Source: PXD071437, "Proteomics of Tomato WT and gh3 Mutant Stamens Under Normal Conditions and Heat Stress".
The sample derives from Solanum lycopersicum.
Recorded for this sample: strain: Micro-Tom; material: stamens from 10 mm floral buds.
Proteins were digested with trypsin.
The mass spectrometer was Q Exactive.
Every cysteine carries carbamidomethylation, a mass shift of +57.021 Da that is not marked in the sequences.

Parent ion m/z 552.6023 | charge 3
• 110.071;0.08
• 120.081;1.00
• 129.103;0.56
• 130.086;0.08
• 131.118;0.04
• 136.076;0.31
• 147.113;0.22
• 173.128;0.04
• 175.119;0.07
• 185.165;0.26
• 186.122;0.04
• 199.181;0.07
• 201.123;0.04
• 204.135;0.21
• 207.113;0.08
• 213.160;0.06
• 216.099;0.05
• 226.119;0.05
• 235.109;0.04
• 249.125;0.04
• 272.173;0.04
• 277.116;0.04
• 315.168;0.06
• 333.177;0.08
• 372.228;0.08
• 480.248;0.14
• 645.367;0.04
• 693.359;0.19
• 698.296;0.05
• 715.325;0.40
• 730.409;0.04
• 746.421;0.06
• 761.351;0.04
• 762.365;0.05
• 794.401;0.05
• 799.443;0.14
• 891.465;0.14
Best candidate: KLEDNDFTGGVFEGK
Confidence: 99%
Theoretical neutral mass: 1654.7839 Da
Mass error: +0.7 ppm
Bonds covered: 7 of 14
Measured neutral mass: 1654.785 Da
Fragment annotation: immonium F at 120.081, y1-H2O at 129.103, b6 at 715.325, y1 at 147.113, y2 at 204.135, y7 at 693.359, y4 at 480.248, y1-NH3 at 130.086, y3 at 333.177, y3-H2O at 315.168, y8 at 794.401, TGG internal at 216.099, b6-NH3 at 698.296, FT internal at 249.125, FE internal at 277.116, y2-H2O at 186.122